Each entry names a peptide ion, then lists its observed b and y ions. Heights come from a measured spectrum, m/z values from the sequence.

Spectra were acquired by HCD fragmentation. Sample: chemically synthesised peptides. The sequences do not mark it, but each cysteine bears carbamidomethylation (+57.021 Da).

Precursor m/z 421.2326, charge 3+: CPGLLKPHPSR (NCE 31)
175.119	17	y1
180.106	4	y3^2
248.635	6	y4^2
258.091	4	b2
262.151	4	y2
297.161	24	y5^2
315.112	9	b3
359.204	57	y3
361.209	14	y6^2
417.751	9	y7^2
428.196	4	b4
474.293	4	y8^2
496.263	14	y4
502.804	32	y9^2
551.330	15	y10^2
593.315	100	y5
721.410	13	y6
834.494	5	y7

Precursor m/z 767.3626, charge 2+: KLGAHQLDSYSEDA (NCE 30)
205.082	100	y2
242.186	9	b2
334.124	15	y3
370.245	16	b4
374.727	10	b7^2
421.157	21	y4
432.240	25	b8^2
475.756	46	b9^2
507.304	45	b5
557.288	56	b10^2
584.220	8	y5
600.804	66	b11^2
635.362	40	b6
665.325	59	b12^2
722.839	100	b13^2
748.446	51	b7
863.473	69	b8
950.505	60	b9
1027.422	6	y9
1113.569	77	b10
1164.480	8	y10
1200.601	30	b11
1292.539	9	y12
1329.643	17	b12

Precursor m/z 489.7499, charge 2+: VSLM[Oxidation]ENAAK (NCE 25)
147.113	11	y1
187.108	38	b2
218.150	7	y2
289.187	3	y3
300.192	4	b3
340.158	6	y6^2
396.700	100	y7^2
403.230	9	y4
440.216	44	y8^2
447.227	6	b4
532.273	30	y5
679.308	71	y6
792.392	74	y7
832.387	2	b8
879.424	99	y8

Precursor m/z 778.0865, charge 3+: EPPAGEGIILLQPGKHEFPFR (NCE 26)
175.119	6	y1
227.103	11	b2
324.155	2	b3
416.709	4	y6^2
419.240	6	y3
452.214	1	b5
557.793	34	y9^2
566.309	8	y4
581.257	1	b6
621.823	5	y10^2
678.365	16	y11^2
695.351	4	y5
734.907	27	y12^2
751.362	2	b8
791.449	57	y13^2
819.454	1	b16^2
832.410	13	y6
847.991	12	y14^2
876.501	74	y15^2
941.023	19	y16^2
969.533	58	y17^2
1005.052	22	y18^2
1006.036	12	b19^2
1017.526	3	y8
1053.578	100	y19^2
1114.579	38	y9
1242.638	11	y10
1355.722	6	y11
1468.806	4	y12
1581.890	2	y13

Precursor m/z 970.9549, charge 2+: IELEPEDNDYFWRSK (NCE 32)
234.145	3	y2
243.134	100	b2
356.218	31	b3
390.246	8	y3
485.261	9	b4
558.267	1	y8^2
576.325	10	y4
615.781	3	y9^2
680.302	3	y10^2
723.394	11	y5
728.828	76	y11^2
793.350	5	y12^2
849.892	8	y13^2
886.457	23	y6
914.413	4	y14^2
1001.484	5	y7
1115.527	16	y8
1230.554	11	y9
1359.596	5	y10
1456.649	60	y11
1585.692	4	y12
1698.776	2	y13

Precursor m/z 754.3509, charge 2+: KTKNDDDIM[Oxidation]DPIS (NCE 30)
219.134	9	y2
230.150	8	b2
316.187	100	y3
358.245	6	b3
409.188	2	b7^2
431.214	22	y4
465.730	4	b8^2
472.288	3	b4
539.248	27	b9^2
578.249	7	y5
587.315	11	b5
596.761	83	b10^2
645.288	39	b11^2
691.333	2	y6
701.830	44	b12^2
702.342	29	b6
817.369	19	b7
930.453	24	b8
1077.488	25	b9
1192.515	70	b10
1278.552	1	y11
1289.568	2	b11

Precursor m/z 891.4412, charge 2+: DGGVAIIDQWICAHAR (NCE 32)
173.056	5	b2
175.119	12	y1
230.077	50	b3
246.156	14	y2
329.146	55	b4
383.215	16	y3
400.183	100	b5
454.252	15	y4
513.267	35	b6
521.256	2	y8^2
578.769	4	y9^2
614.283	43	y5
626.351	6	b7
635.311	7	y10^2
691.854	7	y11^2
727.367	44	y6
741.378	1	b8
805.417	2	y14^2
833.928	1	y15^2
869.436	3	b9
913.446	31	y7
1041.505	36	y8
1055.516	3	b10
1156.532	68	y9
1269.616	74	y10
1382.700	21	y11
1453.737	20	y12